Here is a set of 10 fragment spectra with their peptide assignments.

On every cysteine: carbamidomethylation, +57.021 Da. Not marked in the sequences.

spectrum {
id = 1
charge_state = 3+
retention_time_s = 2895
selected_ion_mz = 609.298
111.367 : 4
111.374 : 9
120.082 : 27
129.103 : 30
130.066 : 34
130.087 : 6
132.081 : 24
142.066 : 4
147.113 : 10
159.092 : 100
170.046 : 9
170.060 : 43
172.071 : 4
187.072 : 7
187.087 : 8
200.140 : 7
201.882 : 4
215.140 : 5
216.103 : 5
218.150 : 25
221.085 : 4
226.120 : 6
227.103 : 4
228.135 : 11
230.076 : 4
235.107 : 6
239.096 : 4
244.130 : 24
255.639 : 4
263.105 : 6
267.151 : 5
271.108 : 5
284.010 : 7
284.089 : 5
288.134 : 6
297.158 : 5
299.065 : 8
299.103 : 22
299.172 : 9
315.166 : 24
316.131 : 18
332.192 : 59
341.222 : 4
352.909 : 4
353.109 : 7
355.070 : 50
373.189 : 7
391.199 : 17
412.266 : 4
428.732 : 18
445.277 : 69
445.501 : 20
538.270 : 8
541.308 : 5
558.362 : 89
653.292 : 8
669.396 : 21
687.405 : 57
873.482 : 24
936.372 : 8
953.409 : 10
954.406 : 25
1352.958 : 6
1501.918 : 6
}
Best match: KDFFDNGEWEILNAK
Estimated probability: 99%
Protein: Neuronal acetylcholine receptor subunit beta-3 (CHRNB3, Q05901)
Location: 193-207
Neutral mass: 1824.872 Da
Peak labels:
mz,ion
147.113,y1
218.150,y2
332.192,y3
445.277,y4
558.362,y5
687.405,y6
873.482,y7
244.130,b2
391.199,b3
538.270,b4
653.292,b5
953.409,b8
129.103,y1-H2O
130.087,y1-NH3
200.140,y2-H2O
315.166,y3-NH3
669.396,y6-H2O
428.732,y7-NH3++
226.120,b2-H2O
227.103,b2-NH3
373.189,b3-H2O
936.372,b8-NH3
172.071,NG internal
187.072,GE internal
228.135,LN internal
230.076,DN internal
235.107,DF-CO internal
263.105,DF internal
288.134,EW-CO internal
299.172,LNA internal
316.131,EW internal
120.082,F immonium
159.092,W immonium

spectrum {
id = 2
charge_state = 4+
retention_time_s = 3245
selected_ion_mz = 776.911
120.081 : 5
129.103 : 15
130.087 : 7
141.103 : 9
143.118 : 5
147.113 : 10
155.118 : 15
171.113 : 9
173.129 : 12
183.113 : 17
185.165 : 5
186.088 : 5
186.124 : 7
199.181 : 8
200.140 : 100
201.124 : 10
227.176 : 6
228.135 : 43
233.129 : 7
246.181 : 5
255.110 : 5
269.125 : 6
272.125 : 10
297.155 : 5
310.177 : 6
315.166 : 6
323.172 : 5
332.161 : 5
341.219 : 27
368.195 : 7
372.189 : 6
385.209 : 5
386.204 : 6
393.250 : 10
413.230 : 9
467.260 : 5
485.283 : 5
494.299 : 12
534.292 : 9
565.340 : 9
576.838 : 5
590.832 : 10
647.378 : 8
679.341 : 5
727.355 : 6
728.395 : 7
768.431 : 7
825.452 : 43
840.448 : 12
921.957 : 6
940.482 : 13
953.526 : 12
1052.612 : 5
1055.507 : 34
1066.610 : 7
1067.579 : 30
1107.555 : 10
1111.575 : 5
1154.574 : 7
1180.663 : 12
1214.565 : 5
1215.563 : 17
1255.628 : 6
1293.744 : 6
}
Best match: NIILEEGK[Acetyl]EILVGDVGQTVDDPYATFVK
Estimated probability: 85%
Alternative assignments: [Acetyl]-NIILEEGKEILVGDVGQTVDDPYATFVK (5%)
Protein: Cofilin-1 (CFL1, P23528)
Location: 46-73
Neutral mass: 3103.615 Da
Peak labels (first sequence):
mz,ion
147.113,y1
246.181,y2
393.250,y3
494.299,y4
565.340,y5
728.395,y6
825.452,y7
413.230,y7++
940.482,y8
1055.507,y9
1154.574,y10
1255.628,y11
228.135,b2
341.219,b3
129.103,y1-H2O
130.087,y1-NH3
200.140,a2
173.129,TV-CO internal
183.113,TV-H2O internal
186.088,GQ internal
199.181,II-CO internal
201.124,TV internal
227.176,II internal
272.125,VGD internal
332.161,PYA internal
385.209,LVGD internal
386.204,VGQT internal
120.081,F immonium
143.118,K(ac) immonium

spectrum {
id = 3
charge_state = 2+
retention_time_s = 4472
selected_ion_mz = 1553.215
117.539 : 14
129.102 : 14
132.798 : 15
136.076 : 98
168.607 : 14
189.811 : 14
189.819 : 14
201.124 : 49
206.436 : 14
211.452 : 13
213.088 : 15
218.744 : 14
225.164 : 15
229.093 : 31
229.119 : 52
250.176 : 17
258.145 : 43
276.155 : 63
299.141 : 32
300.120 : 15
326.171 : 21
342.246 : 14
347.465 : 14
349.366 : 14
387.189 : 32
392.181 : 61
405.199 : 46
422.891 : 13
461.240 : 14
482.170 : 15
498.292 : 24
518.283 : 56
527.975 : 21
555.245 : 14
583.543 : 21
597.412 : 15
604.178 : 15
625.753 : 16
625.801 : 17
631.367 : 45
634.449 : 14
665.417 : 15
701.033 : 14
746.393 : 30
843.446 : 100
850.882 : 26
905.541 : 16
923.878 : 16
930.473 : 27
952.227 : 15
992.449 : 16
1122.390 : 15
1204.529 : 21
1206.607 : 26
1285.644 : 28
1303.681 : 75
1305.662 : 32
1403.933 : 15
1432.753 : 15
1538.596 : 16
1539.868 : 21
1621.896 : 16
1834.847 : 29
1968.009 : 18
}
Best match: DIYYNNMEEVCGGEKPYLSPDILEEK
Estimated probability: 90%
Protein: Atlastin-3 (ATL3, Q6DD88)
Location: 361-386
Neutral mass: 3104.415 Da
Peak labels:
mz,ion
276.155,y2
405.199,y3
518.283,y4
631.367,y5
746.393,y6
843.446,y7
930.473,y8
1303.681,y11
229.119,b2
392.181,b3
555.245,b4
129.102,y1-H2O
258.145,y2-H2O
387.189,y3-H2O
201.124,a2
213.088,PD internal
229.093,NN internal
300.120,SPD internal
326.171,PDI internal
461.240,PYLS internal
136.076,Y immonium

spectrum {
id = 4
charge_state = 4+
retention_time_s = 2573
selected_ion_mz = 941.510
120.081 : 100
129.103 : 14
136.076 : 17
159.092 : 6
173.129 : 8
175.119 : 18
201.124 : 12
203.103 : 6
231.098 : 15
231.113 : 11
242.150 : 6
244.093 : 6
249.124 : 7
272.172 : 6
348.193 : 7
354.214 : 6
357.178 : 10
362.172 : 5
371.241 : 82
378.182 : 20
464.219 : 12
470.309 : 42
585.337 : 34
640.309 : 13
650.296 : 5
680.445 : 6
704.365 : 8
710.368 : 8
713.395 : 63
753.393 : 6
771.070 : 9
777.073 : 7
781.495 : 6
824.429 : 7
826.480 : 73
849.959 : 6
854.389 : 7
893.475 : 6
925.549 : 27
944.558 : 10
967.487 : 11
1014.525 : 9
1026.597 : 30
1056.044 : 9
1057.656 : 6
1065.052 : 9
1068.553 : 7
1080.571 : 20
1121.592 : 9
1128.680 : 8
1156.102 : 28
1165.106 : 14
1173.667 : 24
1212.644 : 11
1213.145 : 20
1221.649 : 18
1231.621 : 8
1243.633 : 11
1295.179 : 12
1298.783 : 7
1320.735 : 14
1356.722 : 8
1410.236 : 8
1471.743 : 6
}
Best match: TEVSSNHVLIYLDKVSNQTLSLFFTVLQDVPVR at M+1
Estimated probability: 90%
Protein: Alpha-2-macroglobulin (A2M, P01023)
Location: 1408-1440
Neutral mass: 3762.011 Da (M+1 peak)
Peak labels:
mz,ion
175.119,y1
371.241,y3
470.309,y4
585.337,y5
713.395,y6
826.480,y7
925.549,y8
1026.597,y9
1173.667,y10
1320.735,y11
231.098,b2
967.487,b9
1080.571,b10
1243.633,b11
1356.722,b12
1471.743,b13
849.959,b15++
893.475,b16++
1014.525,b18++
1065.052,b19++
710.368,b19+++
1121.592,b20++
1165.106,b21++
777.073,b21+++
1221.649,b22++
1295.179,b23++
354.214,y3-NH3
348.193,y6-H2O++
1056.044,b19-H2O++
1156.102,b21-H2O++
1212.644,b22-H2O++
1213.145,b22-NH3++
1410.236,b25-H2O++
203.103,a2
173.129,LS-CO internal
201.124,LS internal
231.113,FT-H2O internal
242.150,LQ internal
244.093,QD internal
249.124,FT internal
357.178,LQD internal
120.081,F immonium
136.076,Y immonium

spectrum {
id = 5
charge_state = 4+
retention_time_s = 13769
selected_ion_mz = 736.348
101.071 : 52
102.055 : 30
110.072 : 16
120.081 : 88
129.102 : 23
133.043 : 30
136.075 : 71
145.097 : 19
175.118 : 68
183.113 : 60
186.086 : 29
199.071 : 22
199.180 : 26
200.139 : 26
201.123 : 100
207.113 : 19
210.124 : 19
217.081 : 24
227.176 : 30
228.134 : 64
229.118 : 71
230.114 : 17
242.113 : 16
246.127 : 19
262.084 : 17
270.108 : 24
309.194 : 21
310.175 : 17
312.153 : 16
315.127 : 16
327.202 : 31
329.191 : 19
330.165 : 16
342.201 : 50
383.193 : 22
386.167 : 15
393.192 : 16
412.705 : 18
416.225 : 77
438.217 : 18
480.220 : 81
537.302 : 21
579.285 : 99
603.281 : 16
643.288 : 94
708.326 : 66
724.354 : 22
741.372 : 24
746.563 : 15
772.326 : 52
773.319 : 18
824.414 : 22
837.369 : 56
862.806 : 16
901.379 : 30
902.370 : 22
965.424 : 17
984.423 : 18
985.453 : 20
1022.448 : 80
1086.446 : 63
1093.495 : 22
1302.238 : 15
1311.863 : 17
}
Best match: QVVIDGETCLLDILDTAGQEEYSAM[Oxidation]R
Estimated probability: 90%
Neutral mass: 2941.363 Da
Peak labels:
mz,ion
175.118,y1
393.192,y3
480.220,y4
643.288,y5
772.326,y6
901.379,y7
1086.446,y9
228.134,b2
327.202,b3
741.372,b7
329.191,y3-CH4SO
416.225,y4-CH4SO
579.285,y5-CH4SO
708.326,y6-CH4SO
837.369,y7-CH4SO
965.424,y8-CH4SO
1022.448,y9-CH4SO
1093.495,y10-CH4SO
210.124,b2-H2O
309.194,b3-H2O
310.175,b3-NH3
537.302,b5-H2O
724.354,b7-NH3
824.414,b8-H2O
101.071,a1
200.139,a2
230.114,TAG internal
312.153,LDT-H2O internal
315.127,GQE internal
330.165,LDT internal
342.201,LLD internal
386.167,AGQE internal
102.055,E immonium
133.043,C(cam) immonium
136.075,Y immonium

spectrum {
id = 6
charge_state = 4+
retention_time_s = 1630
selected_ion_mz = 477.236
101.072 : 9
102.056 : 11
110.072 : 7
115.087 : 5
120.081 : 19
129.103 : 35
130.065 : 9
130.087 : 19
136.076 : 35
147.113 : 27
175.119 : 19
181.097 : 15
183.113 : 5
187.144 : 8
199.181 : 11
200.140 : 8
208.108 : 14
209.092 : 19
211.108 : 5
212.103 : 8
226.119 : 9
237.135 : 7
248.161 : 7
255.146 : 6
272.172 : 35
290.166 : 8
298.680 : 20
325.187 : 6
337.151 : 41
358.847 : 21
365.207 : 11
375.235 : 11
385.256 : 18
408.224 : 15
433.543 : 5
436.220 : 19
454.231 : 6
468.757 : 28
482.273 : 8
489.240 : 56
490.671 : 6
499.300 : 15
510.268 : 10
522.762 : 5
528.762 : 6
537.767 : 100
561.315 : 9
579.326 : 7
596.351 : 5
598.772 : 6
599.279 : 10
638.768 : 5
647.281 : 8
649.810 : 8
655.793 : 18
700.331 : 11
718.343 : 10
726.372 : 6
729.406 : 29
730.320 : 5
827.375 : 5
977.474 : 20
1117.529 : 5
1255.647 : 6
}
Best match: EPQVYTLPPSREEMTK at M+1
Estimated probability: 90%
Neutral mass: 1904.915 Da (M+1 peak)
Peak labels:
mz,ion
147.113,y1
248.161,y2
977.474,y8
489.240,y8++
537.767,y9++
358.847,y9+++
454.231,b4
718.343,b6
129.103,y1-H2O
130.087,y1-NH3
181.097,y3-H2O++
528.762,y9-H2O++
209.092,b2-H2O
337.151,b3-H2O
436.220,b4-H2O
599.279,b5-H2O
700.331,b6-H2O
102.056,a1
226.119,PQ internal
325.187,PQV internal
730.320,PSREEM internal
101.072,Q immonium
136.076,Y immonium

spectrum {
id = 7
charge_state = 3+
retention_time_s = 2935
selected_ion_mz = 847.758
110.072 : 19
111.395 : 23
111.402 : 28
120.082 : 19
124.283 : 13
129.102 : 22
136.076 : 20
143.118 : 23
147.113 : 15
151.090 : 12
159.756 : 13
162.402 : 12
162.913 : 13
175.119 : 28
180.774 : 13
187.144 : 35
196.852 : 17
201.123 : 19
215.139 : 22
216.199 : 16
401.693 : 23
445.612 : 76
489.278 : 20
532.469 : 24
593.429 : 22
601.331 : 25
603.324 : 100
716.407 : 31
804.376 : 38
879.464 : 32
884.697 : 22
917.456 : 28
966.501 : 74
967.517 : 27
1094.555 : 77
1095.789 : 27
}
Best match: LEYHNFLTSNNLQSYLNSVQR at M+1
Estimated probability: 90%
Protein: Nucleoporin NUP42 (NUP42, O15504)
Location: 160-180
Neutral mass: 2540.252 Da (M+1 peak)
Peak labels:
mz,ion
175.119,y1
489.278,y4
603.324,y5
716.407,y6
879.464,y7
966.501,y8
1094.555,y9
804.376,b6
917.456,b7
215.139,a2
110.072,H immonium
120.082,F immonium
136.076,Y immonium

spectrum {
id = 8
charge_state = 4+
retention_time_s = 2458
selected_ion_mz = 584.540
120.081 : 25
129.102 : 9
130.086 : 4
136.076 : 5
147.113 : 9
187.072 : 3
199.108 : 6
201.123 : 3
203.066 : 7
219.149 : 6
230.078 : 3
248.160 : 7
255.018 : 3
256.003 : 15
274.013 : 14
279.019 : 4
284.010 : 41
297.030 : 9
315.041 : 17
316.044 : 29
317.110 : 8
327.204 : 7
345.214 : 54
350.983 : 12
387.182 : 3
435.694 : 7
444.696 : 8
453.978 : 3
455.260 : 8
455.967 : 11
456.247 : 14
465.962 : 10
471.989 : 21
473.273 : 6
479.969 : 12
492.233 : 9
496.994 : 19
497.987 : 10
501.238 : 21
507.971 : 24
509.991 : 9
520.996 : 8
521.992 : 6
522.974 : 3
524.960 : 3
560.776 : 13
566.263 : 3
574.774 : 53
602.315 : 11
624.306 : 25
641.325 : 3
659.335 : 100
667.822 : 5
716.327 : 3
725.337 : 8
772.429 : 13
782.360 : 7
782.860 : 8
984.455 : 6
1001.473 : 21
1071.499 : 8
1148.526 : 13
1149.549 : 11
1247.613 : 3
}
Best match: KEEHNYSLFVSDNLGEQPTK
Estimated probability: 90%
Protein: CREB3 regulatory factor (CREBRF, Q8IUR6)
Location: 332-351
Neutral mass: 2334.131 Da
Peak labels:
mz,ion
147.113,y1
248.160,y2
345.214,y3
473.273,y4
602.315,y5
659.335,y6
772.429,y7
387.182,b3
444.696,b7++
1001.473,b8
501.238,b8++
1148.526,b9
574.774,b9++
1247.613,b10
624.306,b10++
667.822,b11++
725.337,b12++
782.360,b13++
129.102,y1-H2O
130.086,y1-NH3
327.204,y3-H2O
455.260,y4-H2O
456.247,y4-NH3
641.325,y6-H2O
1071.499,y10-NH3
435.694,b7-H2O++
984.455,b8-NH3
492.233,b8-H2O++
566.263,b9-NH3++
716.327,b12-H2O++
187.072,GE internal
199.108,PT internal
201.123,SL internal
203.066,SD internal
230.078,DN internal
317.110,SDN internal
120.081,F immonium
136.076,Y immonium
782.860,b13++ 13C

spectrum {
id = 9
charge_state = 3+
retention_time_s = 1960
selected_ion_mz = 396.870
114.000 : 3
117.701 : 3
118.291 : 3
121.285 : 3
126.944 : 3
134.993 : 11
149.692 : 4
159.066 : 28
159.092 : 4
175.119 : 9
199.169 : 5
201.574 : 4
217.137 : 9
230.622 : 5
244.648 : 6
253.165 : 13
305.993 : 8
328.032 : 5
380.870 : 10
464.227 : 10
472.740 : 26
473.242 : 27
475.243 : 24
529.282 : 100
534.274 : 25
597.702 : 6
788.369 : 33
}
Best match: MLRPSEWNR
Estimated probability: 99%
Protein: CREB3 regulatory factor (CREBRF, Q8IUR6)
Location: 449-457
Neutral mass: 1187.588 Da
Peak labels:
mz,ion
175.119,y1
475.243,y3
788.369,y6
472.740,y7++
529.282,y8++
464.227,y7-NH3++
217.137,a2
159.092,W immonium
473.242,y7++ 13C

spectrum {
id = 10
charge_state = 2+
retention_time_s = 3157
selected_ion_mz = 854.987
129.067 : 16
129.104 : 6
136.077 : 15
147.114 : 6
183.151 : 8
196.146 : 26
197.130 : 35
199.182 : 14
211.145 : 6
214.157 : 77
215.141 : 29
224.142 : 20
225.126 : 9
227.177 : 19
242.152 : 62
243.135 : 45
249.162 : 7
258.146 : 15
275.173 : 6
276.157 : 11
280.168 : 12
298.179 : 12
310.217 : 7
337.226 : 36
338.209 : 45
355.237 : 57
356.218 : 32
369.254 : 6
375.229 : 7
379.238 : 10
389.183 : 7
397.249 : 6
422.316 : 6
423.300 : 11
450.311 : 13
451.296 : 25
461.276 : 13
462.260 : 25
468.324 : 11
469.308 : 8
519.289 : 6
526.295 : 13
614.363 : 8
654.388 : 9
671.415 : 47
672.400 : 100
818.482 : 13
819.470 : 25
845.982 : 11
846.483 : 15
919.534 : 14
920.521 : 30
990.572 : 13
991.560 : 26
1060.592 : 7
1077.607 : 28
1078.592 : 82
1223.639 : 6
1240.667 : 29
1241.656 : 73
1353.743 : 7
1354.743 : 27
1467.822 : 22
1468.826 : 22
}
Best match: QILLYSATFPLSVQ[Deamidated]K
Estimated probability: 99%
Protein: Probable ATP-dependent RNA helicase DDX6 (DDX6, P26196)
Location: 272-286
Neutral mass: 1707.959 Da
Peak labels:
mz,ion
147.114,y1
276.157,y2
375.229,y3
462.260,y4
672.400,y6
819.470,y7
920.521,y8
991.560,y9
1078.592,y10
1241.656,y11
1354.743,y12
1467.822,y13
242.152,b2
355.237,b3
468.324,b4
129.104,y1-H2O
258.146,y2-H2O
654.388,y6-H2O
1060.592,y10-H2O
1223.639,y11-H2O
224.142,b2-H2O
225.126,b2-NH3
337.226,b3-H2O
338.209,b3-NH3
450.311,b4-H2O
451.296,b4-NH3
614.363,b5-NH3
214.157,a2
845.982,precursor-H2O++
846.483,precursor-NH3++
183.151,PL-CO internal
199.182,IL-CO internal
211.145,PL internal
227.177,IL internal
280.168,PLS-H2O internal
298.179,PLS internal
397.249,PLSV internal
526.295,PLSVQ[Deamidated] internal
136.077,Y immonium
1468.826,y13 13C

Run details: The biological material was derived from Homo sapiens. Proteolytic enzyme: trypsin. Ions fragmented via HCD.